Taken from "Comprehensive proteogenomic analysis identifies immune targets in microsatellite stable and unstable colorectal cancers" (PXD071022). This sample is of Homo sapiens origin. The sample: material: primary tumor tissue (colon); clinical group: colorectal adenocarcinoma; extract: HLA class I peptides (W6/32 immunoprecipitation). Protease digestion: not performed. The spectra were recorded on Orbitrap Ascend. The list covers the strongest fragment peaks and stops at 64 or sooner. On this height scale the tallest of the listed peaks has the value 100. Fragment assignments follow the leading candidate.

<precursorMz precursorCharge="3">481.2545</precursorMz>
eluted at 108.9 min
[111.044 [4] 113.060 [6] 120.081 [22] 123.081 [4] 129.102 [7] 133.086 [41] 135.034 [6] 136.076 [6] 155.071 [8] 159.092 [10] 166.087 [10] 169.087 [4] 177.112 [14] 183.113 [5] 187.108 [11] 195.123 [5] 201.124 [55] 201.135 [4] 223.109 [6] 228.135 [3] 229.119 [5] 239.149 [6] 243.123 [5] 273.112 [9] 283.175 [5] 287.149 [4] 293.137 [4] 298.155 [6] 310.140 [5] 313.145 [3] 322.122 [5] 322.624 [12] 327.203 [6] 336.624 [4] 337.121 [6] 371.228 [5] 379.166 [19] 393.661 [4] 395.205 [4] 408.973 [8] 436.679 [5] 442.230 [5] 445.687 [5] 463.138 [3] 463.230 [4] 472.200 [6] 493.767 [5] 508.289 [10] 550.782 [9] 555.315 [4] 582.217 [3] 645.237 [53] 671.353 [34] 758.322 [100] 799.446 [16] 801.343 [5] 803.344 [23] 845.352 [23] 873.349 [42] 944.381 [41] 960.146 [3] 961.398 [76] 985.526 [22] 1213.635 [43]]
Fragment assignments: 395.205 is y3 +GRY, 508.289 is y4 +L, 671.353 is y5 +Y, 799.446 is y6 +K, 985.526 is y7 +W, 550.782 is y8²⁺ +D, 1213.635 is y9 +L, 229.119 is b2 +DL, 201.124 is a2, 136.076 is imm. Y, 159.092 is imm. W
Peptide call: DLLDWKYLGRY
Probability: 0.99
Theoretical neutral mass: 1440.7402 Da; Error: +1.1 ppm; Explained intensity: 24%; Bonds covered: 7 of 10; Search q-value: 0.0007; Protein match: Glycogen [starch] synthase, muscle (GYS1, P13807); Location: 594-604; Organism: Homo sapiens; Observed mass: 1440.742 Da